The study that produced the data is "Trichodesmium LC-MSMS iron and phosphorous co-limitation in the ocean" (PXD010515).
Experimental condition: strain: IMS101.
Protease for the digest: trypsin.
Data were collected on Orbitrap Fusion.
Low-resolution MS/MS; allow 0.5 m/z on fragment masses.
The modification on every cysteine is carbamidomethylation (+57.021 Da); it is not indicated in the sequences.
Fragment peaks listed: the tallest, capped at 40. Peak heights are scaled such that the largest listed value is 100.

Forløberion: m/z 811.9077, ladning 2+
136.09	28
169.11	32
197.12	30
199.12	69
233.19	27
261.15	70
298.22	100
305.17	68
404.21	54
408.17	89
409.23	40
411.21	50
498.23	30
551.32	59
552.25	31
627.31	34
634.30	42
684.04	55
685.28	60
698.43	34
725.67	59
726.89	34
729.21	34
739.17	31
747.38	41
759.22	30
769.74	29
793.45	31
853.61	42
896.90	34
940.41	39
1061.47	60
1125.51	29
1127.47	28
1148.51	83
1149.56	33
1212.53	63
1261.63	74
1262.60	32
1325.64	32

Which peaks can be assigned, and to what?
498.23 = y4, 627.31 = y5, 698.43 = y6, 940.41 = y8, 1125.51 = y10, 1212.53 = y11, 1325.64 = y12, 199.12 = b2, 298.22 = b3, 411.21 = b4

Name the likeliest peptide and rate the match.
TPVLSGQELAEM[Oxidation]GFK (confidence 99%)

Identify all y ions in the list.
y4, y5, y6, y8, y10, y11 and y12.

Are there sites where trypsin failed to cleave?
There are none.

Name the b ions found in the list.
b2, b3 and b4.